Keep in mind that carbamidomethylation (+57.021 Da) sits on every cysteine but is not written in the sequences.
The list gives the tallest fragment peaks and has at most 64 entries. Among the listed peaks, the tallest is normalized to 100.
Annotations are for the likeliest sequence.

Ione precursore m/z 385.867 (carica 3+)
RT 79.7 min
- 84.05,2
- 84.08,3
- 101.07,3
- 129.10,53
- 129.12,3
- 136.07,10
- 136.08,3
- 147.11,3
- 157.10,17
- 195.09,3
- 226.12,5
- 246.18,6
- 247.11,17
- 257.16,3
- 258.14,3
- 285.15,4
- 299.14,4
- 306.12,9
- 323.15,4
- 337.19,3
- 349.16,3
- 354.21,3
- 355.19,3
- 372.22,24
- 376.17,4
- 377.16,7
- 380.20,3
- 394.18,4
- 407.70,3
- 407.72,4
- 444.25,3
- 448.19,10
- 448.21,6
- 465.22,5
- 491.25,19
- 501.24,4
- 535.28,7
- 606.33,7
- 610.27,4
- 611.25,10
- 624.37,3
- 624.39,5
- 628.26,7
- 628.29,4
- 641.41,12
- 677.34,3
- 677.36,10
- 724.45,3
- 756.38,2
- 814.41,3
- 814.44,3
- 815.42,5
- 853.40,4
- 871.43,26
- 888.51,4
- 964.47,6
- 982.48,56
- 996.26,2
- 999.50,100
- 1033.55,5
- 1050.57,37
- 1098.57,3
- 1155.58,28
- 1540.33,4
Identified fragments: 147.11 y1 | 372.22 y3 | 606.33 y5 | 677.36 y6 | 814.41 y7 | 407.72 y7++ | 871.43 y8 | 999.50 y9 | 1098.57 y10 | 157.10 b2 | 285.15 b3 | 258.14 y2-NH3 | 354.21 y3-H2O | 355.19 y3-NH3 | 982.48 y9-NH3 | 129.10 a2 | 257.16 a3 | 380.20 p-NH3+++ | 1155.58 p | 195.09 internal GH | 323.15 internal QGH | 394.18 internal QGHA | 136.07 imm Y
Interpretation: GVQGHAAYPQK
Estimated confidence: firm, 99%
Modifications: none; Matched intensity: 59%; Organism: Helicobacter pylori; Measured neutral mass: 1154.579 Da; Residues the ladder does not order: A7-Y8, P9-Q10

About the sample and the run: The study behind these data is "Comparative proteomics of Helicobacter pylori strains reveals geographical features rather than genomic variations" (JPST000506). Sample details: organism: Helicobacter pylori. Digest: trypsin.